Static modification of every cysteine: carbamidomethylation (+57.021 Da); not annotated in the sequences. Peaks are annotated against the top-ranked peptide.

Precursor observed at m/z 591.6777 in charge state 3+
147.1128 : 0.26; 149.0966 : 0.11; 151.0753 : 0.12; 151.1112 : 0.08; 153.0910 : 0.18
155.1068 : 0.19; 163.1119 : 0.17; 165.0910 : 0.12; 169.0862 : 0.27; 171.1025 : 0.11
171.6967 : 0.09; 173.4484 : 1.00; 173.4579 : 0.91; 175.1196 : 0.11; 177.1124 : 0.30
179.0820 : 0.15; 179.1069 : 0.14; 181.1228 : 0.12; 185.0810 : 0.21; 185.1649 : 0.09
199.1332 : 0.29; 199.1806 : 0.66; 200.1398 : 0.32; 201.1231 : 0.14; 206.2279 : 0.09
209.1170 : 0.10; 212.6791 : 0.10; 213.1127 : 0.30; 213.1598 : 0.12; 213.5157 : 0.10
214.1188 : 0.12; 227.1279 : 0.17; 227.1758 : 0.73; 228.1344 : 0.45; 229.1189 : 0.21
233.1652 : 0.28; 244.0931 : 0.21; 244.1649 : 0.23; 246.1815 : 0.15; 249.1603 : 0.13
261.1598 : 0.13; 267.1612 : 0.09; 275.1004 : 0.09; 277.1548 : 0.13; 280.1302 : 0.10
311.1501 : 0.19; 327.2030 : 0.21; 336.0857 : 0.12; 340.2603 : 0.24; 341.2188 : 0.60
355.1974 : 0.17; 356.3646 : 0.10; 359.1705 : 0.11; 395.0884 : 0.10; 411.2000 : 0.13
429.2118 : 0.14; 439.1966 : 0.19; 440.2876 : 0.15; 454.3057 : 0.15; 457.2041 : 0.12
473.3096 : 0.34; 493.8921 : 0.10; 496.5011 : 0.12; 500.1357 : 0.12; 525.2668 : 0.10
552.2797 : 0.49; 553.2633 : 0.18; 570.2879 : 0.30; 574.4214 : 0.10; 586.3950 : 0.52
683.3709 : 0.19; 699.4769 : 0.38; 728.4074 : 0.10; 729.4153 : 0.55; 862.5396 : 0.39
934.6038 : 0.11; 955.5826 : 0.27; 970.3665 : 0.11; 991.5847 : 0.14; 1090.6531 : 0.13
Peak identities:
ion	m/z
y1+ +K	147.1128
y2+ +V	246.1815
y4+ +NL	473.3096
y5+ +I	586.3950
y6+ +L	699.4769
y7+ +Y	862.5396
y8+ +E	991.5847
y9+ +V	1090.6531
b2+ +EN	244.0931
b4+ +VN	457.2041
b5+ +L	570.2879
b6+ +I	683.3709
b4-H2O+	439.1966
b5-H2O+	552.2797
b5-NH3+	553.2633
a4+	429.2118
internal VNL	327.2030
internal NLI	341.2188
internal VNLI	440.2876
internal LINL	454.3057
Shortlist:
#1 ENVNLIVEYLINLVK (confident, 99%)
Theoretical neutral mass: 1772.0084 Da | Precursor error: +1.6 ppm | Bonds covered: 11 of 14 | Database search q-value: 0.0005 | Source protein: ATPase (HMPREF0397_0454, D5RB69) | Taxon: Fusobacterium nucleatum | Observed mass: 1772.011 Da

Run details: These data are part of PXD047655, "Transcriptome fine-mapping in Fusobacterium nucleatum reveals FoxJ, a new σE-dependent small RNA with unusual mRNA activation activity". Sample species: Fusobacterium nucleatum subsp. nucleatum ATCC 23726. Sample conditions: strain: ATCC 23726; material: cells; genome: NZ_CP028109.1. Proteins were digested with trypsin. Instrument: Orbitrap Fusion (fragmentation by HCD).